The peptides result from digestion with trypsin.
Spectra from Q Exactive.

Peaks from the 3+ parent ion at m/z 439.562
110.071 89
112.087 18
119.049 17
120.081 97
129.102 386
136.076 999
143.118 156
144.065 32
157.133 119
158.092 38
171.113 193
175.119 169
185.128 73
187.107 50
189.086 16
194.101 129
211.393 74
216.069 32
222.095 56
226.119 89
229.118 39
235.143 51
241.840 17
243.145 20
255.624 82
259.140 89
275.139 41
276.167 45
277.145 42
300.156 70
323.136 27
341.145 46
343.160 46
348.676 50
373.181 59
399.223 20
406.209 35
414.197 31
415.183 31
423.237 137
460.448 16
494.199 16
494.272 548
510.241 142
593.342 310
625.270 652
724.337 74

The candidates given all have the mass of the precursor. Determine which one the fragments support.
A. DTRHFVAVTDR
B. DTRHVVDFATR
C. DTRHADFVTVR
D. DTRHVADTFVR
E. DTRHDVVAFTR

Answer: E, DTRHDVVAFTR.

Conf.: confident
Fragment assignments: 110.071 (H immonium) | 112.087 (R-NH3 immonium) | 120.081 (F immonium) | 143.118 (int(VA-CO)) | 158.092 (y1-NH3) | 171.113 (int(VA)) | 175.119 (y1) | 189.086 (a2) | 255.624 (b4^2) | 259.140 (y2-NH3) | 276.167 (y2) | 373.181 (b3) | 406.209 (y3-NH3) | 423.237 (y3) | 494.272 (y4) | 510.241 (b4) | 593.342 (y5) | 625.270 (b5) | 724.337 (b6)